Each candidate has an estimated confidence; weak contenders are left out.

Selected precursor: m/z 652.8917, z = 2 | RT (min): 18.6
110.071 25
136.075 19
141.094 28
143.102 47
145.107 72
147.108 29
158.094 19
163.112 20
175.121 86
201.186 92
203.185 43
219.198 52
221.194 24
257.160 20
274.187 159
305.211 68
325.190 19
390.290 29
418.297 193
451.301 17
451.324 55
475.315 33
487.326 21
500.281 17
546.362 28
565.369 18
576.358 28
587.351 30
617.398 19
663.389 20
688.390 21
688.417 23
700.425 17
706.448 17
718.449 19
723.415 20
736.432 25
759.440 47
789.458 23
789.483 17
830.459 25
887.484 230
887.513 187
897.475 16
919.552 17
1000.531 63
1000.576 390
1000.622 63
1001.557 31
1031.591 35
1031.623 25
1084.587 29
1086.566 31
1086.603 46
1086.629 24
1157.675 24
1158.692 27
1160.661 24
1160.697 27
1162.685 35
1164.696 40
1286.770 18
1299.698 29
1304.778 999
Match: [+304.2054]-IGAATALEVR
Probability correct: 0.99
Runners-up: none close
Chemical formula: C50[13C]7H101N16[15N]O17; Precursor error: -6.0 ppm; Bond coverage: 8 of 9; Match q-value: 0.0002; Order taken from the database: L7-E8
Interpreted peaks:
110.071 25 none
136.075 19 none
141.094 28 none
143.102 47 none
145.107 72 none
147.108 29 none
158.094 19 y1-NH3
163.112 20 none
175.121 86 y1
201.186 92 none
203.185 43 none
219.198 52 none
221.194 24 none
257.160 20 y2-NH3
274.187 159 y2
305.211 68 cleaved tag
325.190 19 none
390.290 29 none
418.297 193 b1
451.301 17 none
451.324 55 none
475.315 33 b2
487.326 21 none
500.281 17 none
546.362 28 b3
565.369 18 none
576.358 28 none
587.351 30 y5
617.398 19 b4
663.389 20 none
688.390 21 y6
688.417 23 none
700.425 17 b5-H2O
706.448 17 none
718.449 19 b5
723.415 20 none
736.432 25 none
759.440 47 y7
789.458 23 none
789.483 17 b6
830.459 25 y8
887.484 230 y9
887.513 187 none
897.475 16 none
919.552 17 none
1000.531 63 none
1000.576 390 none
1000.622 63 none
1001.557 31 none
1031.591 35 b8
1031.623 25 none
1084.587 29 none
1086.566 31 none
1086.603 46 none
1086.629 24 none
1157.675 24 none
1158.692 27 none
1160.661 24 none
1160.697 27 none
1162.685 35 none
1164.696 40 none
1286.770 18 none
1299.698 29 none
1304.778 999 prec

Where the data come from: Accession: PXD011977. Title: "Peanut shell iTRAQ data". Source organism: Arachis hypogaea. Sample conditions: run type: fraction series; material: shell; extract: high-pH reversed-phase peptide fraction; itraq channels: mixed treatment conditions. The peptides result from digestion with trypsin. The mass spectrometer was TripleTOF 5600.